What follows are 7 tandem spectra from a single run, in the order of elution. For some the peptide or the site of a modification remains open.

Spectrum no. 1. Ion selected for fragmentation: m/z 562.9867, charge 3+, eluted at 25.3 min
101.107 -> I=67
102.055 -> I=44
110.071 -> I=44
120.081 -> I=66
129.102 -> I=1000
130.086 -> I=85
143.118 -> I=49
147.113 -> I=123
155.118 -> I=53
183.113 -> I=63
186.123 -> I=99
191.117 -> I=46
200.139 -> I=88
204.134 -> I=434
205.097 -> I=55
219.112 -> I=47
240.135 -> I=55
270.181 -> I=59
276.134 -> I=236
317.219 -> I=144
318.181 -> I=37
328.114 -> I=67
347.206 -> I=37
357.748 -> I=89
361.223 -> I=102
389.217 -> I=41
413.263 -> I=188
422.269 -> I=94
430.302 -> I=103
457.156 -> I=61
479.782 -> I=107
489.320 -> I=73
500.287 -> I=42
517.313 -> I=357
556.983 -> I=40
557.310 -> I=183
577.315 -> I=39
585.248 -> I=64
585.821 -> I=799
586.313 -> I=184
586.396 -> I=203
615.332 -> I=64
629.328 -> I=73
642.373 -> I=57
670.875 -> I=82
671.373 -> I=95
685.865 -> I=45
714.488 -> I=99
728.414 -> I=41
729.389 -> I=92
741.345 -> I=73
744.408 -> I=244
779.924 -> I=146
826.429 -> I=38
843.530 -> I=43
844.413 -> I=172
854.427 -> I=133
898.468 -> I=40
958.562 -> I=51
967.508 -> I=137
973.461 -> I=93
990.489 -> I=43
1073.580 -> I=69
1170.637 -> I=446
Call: KAFGLPDDEKGVLIGK
Chance of being right: 99%
Calculated monoisotopic mass: 1685.9352 Da | Precursor error: +1.8 ppm | Bonds covered: 13 of 15
Interpreted peaks: 101.11 [a1] | 102.06 [imm E] | 120.08 [imm F] | 129.10 [y1-H2O] | 130.09 [y1-NH3] | 147.11 [y1] | 183.11 [b2-NH3] | 186.12 [y2-H2O] | 191.12 [internal AF-CO] | 200.14 [b2] | 204.13 [y2] | 205.10 [internal FG] | 219.11 [internal AF] | 270.18 [internal GVL] | 276.13 [internal AFG] | 317.22 [y3] | 318.18 [internal FGL] | 328.11 [internal PDD] | 347.21 [b3] | 357.75 [y7 2+] | 389.22 [internal AFGL] | 413.26 [y8-H2O 2+] | 422.27 [y8 2+] | 430.30 [y4] | 457.16 [internal PDDE] | 479.78 [y9 2+] | 489.32 [a5] | 500.29 [b5-NH3] | 517.31 [b5] | 556.98 [precursor-H2O 3+] | 557.31 [precursor-NH3 3+] | 585.25 [internal PDDEK] | 585.82 [y11 2+] | 586.40 [y6] | 629.33 [b12 2+] | 670.88 [y13 2+] | 671.37 [y13 2+ M+1] | 685.87 [b13 2+] | 714.49 [y7] | 729.39 [b7] | 744.41 [y14 2+] | 779.92 [y15 2+] | 843.53 [y8] | 844.41 [b8] | 958.56 [y9] | 973.46 [b9] | 1073.58 [y10] | 1170.64 [y11]

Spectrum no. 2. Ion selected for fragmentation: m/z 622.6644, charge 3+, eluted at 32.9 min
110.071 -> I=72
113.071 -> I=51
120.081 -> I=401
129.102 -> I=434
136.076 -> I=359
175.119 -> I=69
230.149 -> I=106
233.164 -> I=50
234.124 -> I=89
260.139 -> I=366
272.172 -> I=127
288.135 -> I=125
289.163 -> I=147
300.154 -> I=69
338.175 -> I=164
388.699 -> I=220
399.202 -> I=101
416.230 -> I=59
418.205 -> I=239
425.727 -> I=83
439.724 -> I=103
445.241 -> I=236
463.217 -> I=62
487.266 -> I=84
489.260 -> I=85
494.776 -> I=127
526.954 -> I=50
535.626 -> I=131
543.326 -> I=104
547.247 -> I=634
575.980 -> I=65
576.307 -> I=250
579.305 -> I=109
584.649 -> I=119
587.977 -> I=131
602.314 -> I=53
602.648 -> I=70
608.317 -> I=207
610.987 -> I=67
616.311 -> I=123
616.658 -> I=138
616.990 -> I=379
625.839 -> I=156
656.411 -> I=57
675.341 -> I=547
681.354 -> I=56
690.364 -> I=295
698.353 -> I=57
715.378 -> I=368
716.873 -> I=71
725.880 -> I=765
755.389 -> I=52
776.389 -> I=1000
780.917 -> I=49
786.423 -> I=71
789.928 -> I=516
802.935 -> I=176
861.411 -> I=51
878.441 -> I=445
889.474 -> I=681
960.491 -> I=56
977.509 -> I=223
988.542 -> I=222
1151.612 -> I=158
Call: ISHIKYM[Oxidation]VLCNLPYR
Chance of being right: 60%
Interpreted peaks: 110.07 [imm H] | 136.08 [imm Y] | 175.12 [y1] | 418.21 [y3-NH3] | 439.72 [y7 2+] | 445.24 [b7 2+] | 489.26 [y8 2+] | 494.78 [b8 2+] | 616.66 [precursor-H2O 3+] | 616.99 [precursor-NH3 3+] | 878.44 [y7] | 889.47 [b7] | 960.49 [y8-NH3] | 977.51 [y8] | 988.54 [b8]

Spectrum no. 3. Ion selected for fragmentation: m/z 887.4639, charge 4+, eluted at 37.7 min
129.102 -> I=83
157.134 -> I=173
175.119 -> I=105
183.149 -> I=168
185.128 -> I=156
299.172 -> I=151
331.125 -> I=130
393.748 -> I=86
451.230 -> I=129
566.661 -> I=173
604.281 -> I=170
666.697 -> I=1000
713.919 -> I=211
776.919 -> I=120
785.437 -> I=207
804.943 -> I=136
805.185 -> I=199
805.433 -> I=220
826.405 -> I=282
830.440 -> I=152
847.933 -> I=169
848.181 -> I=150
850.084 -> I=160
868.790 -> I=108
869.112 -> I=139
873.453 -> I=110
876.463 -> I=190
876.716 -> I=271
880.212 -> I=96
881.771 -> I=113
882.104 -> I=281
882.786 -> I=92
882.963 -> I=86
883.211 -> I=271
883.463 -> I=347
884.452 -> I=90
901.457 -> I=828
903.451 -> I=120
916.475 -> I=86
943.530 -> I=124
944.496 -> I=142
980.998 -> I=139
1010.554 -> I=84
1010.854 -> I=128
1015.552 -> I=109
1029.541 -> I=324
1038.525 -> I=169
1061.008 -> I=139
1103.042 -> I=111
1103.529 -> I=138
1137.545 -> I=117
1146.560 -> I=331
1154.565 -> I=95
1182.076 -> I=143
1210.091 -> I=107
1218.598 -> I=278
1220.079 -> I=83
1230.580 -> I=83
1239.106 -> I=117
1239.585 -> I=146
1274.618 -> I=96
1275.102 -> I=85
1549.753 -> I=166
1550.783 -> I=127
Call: SGGELPTQLFRFTDQGDRDITIRPELTASLGR
Chance of being right: 60%
Interpreted peaks: 175.12 [y1] | 331.13 [b4] | 566.66 [y15 3+] | 666.70 [y18 3+] | 713.92 [y13 2+] | 868.79 [b23 3+] | 882.96 [precursor-H2O 4+] | 883.21 [precursor-NH3 4+] | 883.46 [b9] | 943.53 [y9] | 1061.01 [b19 2+] | 1549.75 [b14]

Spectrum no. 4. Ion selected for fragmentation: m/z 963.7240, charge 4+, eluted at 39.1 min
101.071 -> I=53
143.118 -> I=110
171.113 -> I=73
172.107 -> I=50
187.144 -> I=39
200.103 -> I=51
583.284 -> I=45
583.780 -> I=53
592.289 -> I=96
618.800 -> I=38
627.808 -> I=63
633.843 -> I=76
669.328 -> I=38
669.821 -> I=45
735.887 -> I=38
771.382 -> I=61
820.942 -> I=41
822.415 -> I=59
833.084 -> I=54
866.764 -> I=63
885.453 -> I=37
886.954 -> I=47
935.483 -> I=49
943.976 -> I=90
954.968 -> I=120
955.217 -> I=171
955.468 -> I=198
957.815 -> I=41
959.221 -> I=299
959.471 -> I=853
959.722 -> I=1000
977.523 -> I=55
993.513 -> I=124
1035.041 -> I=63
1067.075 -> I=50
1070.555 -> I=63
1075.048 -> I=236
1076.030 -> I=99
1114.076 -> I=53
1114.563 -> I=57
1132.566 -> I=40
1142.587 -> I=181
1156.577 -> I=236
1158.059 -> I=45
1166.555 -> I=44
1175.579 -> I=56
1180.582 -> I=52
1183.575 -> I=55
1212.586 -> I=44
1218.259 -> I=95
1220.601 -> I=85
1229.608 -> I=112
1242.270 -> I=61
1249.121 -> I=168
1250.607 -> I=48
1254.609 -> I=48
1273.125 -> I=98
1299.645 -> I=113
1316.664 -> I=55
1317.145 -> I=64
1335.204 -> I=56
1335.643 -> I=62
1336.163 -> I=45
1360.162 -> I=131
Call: QAQEAVREAAEATGQYYVNHRWLGGMLTNMSTIR
Chance of being right: 90%
Calculated monoisotopic mass: 3850.8632 Da | Precursor error: +1.0 ppm | Bonds covered: 14 of 33
Interpreted peaks: 101.07 [a1] | 143.12 [internal AV-CO] | 171.11 [internal AV] | 172.11 [a2] | 200.10 [b2] | 583.28 [b11-H2O 2+] | 583.78 [b11-NH3 2+] | 592.29 [b11 2+] | 618.80 [b12-H2O 2+] | 627.81 [b12 2+] | 669.33 [b13-H2O 2+] | 669.82 [b13-NH3 2+] | 771.38 [y19 3+] | 822.42 [y7] | 833.08 [y21 3+] | 866.76 [y22 3+] | 886.95 [y15 2+] | 943.98 [y16 2+] | 959.22 [precursor-H2O 4+] | 959.47 [precursor-NH3 4+] | 959.72 [precursor-NH3 4+ M+1] | 993.51 [y17 2+] | 1075.05 [y18 2+] | 1132.57 [y30 3+] | 1156.58 [y19 2+] | 1166.56 [b11-NH3] | 1175.58 [y31 3+] | 1180.58 [y11] | 1183.58 [b11] | 1218.26 [y32 3+] | 1220.60 [y20 2+] | 1249.12 [y21 2+] | 1254.61 [b12] | 1299.65 [y22 2+]

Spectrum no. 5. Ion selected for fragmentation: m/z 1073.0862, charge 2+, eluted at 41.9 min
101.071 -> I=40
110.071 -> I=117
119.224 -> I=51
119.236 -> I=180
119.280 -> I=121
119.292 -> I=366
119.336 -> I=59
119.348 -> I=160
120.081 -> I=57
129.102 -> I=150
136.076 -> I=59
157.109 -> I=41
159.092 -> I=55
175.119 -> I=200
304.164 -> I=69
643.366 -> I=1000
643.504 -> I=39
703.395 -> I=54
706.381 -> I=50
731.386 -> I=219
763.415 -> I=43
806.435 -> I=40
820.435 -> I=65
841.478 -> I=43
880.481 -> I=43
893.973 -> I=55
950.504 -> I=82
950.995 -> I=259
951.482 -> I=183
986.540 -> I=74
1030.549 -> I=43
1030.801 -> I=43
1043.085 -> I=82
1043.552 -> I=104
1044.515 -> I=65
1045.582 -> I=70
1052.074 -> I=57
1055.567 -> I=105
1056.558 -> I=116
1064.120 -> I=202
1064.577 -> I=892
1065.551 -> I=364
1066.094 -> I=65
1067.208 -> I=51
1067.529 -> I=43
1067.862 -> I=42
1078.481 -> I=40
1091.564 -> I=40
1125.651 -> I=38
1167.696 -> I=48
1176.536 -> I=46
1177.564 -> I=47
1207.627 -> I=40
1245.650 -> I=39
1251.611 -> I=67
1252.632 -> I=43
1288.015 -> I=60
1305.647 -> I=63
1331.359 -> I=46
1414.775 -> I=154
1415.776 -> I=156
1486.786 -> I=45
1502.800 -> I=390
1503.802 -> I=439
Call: RLQGFEPILLGYDHFLAR
Chance of being right: 90%
Calculated monoisotopic mass: 2144.1531 Da | Precursor error: +2.2 ppm | Bonds covered: 8 of 17
Interpreted peaks: 101.07 [imm Q] | 110.07 [imm H] | 120.08 [imm F] | 136.08 [imm Y] | 157.11 [y1-H2O] | 175.12 [y1] | 643.37 [y5] | 731.39 [b6] | 763.42 [y13-H2O 2+] | 820.44 [b14 2+] | 893.97 [b15 2+] | 950.50 [b16 2+] | 1064.58 [precursor-NH3 2+] | 1091.56 [y9] | 1167.70 [b10] | 1414.78 [y12] | 1415.78 [y12 M+1] | 1502.80 [b13] | 1503.80 [b13 M+1]

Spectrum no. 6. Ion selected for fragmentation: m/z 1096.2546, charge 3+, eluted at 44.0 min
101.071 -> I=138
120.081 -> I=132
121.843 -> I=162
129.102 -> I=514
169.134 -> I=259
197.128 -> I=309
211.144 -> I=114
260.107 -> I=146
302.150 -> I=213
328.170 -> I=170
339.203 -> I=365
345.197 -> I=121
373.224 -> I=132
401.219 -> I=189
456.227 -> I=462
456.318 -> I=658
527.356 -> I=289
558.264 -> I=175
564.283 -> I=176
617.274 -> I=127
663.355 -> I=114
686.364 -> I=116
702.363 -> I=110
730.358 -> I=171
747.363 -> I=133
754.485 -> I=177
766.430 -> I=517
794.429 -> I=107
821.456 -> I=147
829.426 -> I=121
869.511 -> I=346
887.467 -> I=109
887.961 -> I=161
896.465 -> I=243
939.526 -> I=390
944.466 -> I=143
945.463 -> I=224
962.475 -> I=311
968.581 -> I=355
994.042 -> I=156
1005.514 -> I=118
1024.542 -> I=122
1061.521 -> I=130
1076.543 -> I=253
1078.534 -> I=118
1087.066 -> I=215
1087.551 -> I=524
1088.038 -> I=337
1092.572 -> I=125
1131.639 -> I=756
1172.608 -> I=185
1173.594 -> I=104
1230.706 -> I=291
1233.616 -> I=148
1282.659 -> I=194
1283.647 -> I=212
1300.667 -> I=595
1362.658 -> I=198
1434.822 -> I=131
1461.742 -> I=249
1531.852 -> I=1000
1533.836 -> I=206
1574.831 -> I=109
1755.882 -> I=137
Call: EFKPAFNQPLQPVMQPGFVYVDQVAPLVK
Chance of being right: 90%
Calculated monoisotopic mass: 3285.7260 Da | Precursor error: +4.8 ppm | Bonds covered: 11 of 28
Interpreted peaks: 101.07 [imm Q] | 120.08 [imm F] | 129.10 [y1-H2O] | 169.13 [internal PV-CO] | 197.13 [internal PV] | 211.14 [internal PL] | 260.11 [internal MQ] | 302.15 [internal PGF] | 328.17 [internal PVM] | 339.20 [internal QPL] | 373.22 [internal FKP] | 401.22 [internal PGFV] | 456.23 [internal QPVM] | 456.32 [y4] | 527.36 [y5] | 558.26 [internal PAFNQ] | 564.28 [internal PGFVY] | 663.36 [internal PGFVYV] | 702.36 [b6-H2O] | 754.49 [y7] | 766.43 [y14 2+] | 821.46 [y15-H2O 2+] | 869.51 [y8] | 887.47 [y16-NH3 2+] | 944.47 [b8-H2O] | 962.48 [b8] | 968.58 [y9] | 994.04 [y18 2+] | 1131.64 [y10] | 1172.61 [b10] | 1230.71 [y11] | 1282.66 [b11-H2O] | 1283.65 [b11-NH3] | 1300.67 [b11] | 1531.85 [y14] | 1755.88 [b15]

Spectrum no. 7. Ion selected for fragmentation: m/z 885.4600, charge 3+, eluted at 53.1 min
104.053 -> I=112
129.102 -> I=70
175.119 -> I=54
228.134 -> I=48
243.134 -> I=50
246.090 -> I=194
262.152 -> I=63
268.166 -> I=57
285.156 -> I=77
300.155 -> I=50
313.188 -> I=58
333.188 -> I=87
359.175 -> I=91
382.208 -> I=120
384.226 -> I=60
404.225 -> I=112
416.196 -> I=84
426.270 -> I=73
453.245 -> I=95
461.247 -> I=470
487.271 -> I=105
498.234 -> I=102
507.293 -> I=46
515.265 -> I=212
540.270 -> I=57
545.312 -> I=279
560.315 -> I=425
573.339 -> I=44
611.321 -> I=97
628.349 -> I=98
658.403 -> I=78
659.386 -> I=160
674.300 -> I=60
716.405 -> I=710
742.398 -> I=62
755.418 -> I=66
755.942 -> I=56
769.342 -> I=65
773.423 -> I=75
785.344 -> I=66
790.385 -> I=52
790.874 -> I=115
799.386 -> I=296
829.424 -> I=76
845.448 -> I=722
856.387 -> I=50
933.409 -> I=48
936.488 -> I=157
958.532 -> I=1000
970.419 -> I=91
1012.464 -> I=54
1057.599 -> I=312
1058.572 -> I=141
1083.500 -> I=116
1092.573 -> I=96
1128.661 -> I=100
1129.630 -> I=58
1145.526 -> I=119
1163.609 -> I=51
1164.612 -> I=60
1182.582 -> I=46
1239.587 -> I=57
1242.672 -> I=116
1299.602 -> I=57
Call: MNIGVLNSGGDSPGLNAVIEGVVGAASR
Chance of being right: 99%
Calculated monoisotopic mass: 2653.3494 Da | Precursor error: +3.3 ppm | Bonds covered: 21 of 27
Interpreted peaks: 104.05 [imm M] | 175.12 [y1] | 228.13 [internal NI] | 243.13 [internal IE] | 246.09 [b2] | 262.15 [y2] | 268.17 [internal PGL] | 285.16 [internal NIG] | 300.16 [internal IEG] | 313.19 [internal GVVG] | 333.19 [y3] | 359.18 [b3] | 382.21 [internal PGLN] | 384.23 [internal NIGV] | 404.23 [y4] | 416.20 [b4] | 453.25 [internal PGLNA] | 461.25 [y5] | 487.27 [a5] | 498.23 [b5-NH3] | 515.27 [b5] | 560.32 [y6] | 611.32 [b6-NH3] | 628.35 [b6] | 659.39 [y7] | 716.41 [y8] | 742.40 [b7] | 755.42 [y16 2+] | 829.42 [b8] | 845.45 [y9] | 958.53 [y10] | 1057.60 [y11] | 1145.53 [b12] | 1242.67 [y13] | 1299.60 [b14]
Looks chimeric with: LGIAALFPKEMGMMAGVYDIPGIMK, 3+, precursor 885.13. Ions: 426.27 [b5] | 545.31 [y5] | 773.42 [y7] | 936.49 [y8] | 1092.57 [y10] | 1163.61 [y11]

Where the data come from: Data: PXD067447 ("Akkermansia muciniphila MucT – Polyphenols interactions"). Origin (species): Akkermansia muciniphila ATCC BAA-835. Sample details: strain: MucT (ATCC BAA-835); material: cells; medium: basal medium; treatment: vehicle control; time: 12 h. Proteins were proteolysed with trypsin. Setup: Orbitrap Exploris 480, HCD.